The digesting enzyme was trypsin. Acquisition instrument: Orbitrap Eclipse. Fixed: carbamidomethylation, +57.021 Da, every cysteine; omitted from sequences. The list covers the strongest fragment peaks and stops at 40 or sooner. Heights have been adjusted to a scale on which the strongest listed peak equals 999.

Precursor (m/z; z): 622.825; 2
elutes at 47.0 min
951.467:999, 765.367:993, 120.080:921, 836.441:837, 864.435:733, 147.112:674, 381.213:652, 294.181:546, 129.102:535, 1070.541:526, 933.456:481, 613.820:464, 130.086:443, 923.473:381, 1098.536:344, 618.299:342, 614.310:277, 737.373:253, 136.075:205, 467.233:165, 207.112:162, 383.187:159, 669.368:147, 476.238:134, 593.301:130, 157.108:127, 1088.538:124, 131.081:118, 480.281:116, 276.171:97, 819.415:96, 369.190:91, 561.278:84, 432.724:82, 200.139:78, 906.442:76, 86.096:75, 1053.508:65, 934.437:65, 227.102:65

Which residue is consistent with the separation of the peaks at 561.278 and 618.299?
It works out to 57.021, which fits glycine (G) (residue mass 57.021).

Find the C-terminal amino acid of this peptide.
Lysine (K)

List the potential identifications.
RPSGYGFVSFK
Estimated probability: 0.99

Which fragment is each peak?
ion	m/z
b9	951.467
b7	765.367
immonium F	120.080
a8	836.441
b8	864.435
y1	147.112
y3	381.213
y2	294.181
y1-18	129.102
a10	1070.541
b9-18	933.456
precursor-18^2	613.820
y1-17	130.086
a9	923.473
b10	1098.536
b6	618.299
precursor-17^2	614.310
a7	737.373
immonium Y	136.075
b9-18^2	467.233
b7^2	383.187
b9^2	476.238
y10	1088.538
y4	480.281
y2-18	276.171
b5	561.278
b8^2	432.724
b9-17	934.437

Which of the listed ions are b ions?
b5, b6, b7, b8, b9 and b10.